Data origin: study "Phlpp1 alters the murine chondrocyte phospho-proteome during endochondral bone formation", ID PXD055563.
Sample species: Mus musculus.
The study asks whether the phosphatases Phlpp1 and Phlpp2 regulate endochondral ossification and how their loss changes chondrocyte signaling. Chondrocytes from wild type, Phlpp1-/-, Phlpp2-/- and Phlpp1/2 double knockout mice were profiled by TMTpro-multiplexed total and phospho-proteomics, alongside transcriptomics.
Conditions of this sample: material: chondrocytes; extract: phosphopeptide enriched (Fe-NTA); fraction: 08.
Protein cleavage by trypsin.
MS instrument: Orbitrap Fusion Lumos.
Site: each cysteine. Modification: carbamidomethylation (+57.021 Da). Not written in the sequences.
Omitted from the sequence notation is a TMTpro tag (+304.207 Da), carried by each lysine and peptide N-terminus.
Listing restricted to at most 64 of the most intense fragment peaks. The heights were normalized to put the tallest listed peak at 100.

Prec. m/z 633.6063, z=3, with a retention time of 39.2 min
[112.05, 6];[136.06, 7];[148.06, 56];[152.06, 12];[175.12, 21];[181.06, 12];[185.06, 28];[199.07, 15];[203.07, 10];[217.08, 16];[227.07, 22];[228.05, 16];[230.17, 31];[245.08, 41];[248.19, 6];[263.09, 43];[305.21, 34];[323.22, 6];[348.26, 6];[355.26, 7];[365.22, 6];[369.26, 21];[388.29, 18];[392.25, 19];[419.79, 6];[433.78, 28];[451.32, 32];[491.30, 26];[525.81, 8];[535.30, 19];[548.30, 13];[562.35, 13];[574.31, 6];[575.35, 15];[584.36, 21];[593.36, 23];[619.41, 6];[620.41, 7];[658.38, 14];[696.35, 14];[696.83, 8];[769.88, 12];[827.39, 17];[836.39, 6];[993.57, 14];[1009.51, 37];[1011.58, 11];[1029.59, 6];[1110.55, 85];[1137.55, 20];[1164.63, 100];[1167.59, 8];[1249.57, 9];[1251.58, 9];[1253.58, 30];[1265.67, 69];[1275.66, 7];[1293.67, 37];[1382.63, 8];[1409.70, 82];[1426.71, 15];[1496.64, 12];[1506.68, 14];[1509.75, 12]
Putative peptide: KEDS(ph)DEDEDE
Match confidence: almost certain, 99%
Mods: phosphorylation on S4 | Elemental formula: C61[13C]14H118N13[15N]4O37P | Calculated mass: 1897.7963 Da | Precursor mass error: +0.4 ppm | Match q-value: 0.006 | Source protein: Nucleolin (Ncl, P09405) | Position in protein: 142-151 | Precursor neutral mass: 1897.797 Da | Cleavage: one end was not made by the enzyme
Explained peaks: y1 = 148.06 | y2-H2O = 245.08 | y2 = 263.09 | intact tag = 305.21 | b1(2+) = 369.26 | b2(2+) = 433.78 | b3(2+) = 491.30 | b4-H3PO4(2+) = 525.81 | b6(2+) = 696.83 | b8-H3PO4(2+) = 769.88 | b9-H3PO4(2+) = 827.39 | b7-H3PO4 = 1409.70